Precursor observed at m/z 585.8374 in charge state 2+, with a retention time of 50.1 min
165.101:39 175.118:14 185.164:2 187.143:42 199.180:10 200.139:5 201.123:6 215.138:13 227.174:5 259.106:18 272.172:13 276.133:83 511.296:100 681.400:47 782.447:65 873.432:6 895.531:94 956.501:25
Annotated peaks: 175.118 = y1 +R | 272.172 = y2 +P | 511.296 = y5 +APA | 681.400 = y7 +GI | 782.447 = y8 +T | 895.531 = y9 +L | 276.133 = b2 +FQ | 259.106 = b2-NH3 | 187.143 = int(LT-CO) | 215.138 = int(LT)
Possible peptides: {"FQLTGIAPAPR": "99%"}
Modified residues: none
Mass error: +3.9 ppm
Measured neutral mass: 1169.660 Da
Stretches of unproven order: F1-Q2, G5-I6, A7-A9

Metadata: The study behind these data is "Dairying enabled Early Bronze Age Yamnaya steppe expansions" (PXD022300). Recorded for this sample: organism: Homo sapiens; material: dental calculus (ancient). Proteins were cut into peptides with trypsin. The data come from Q Exactive HF.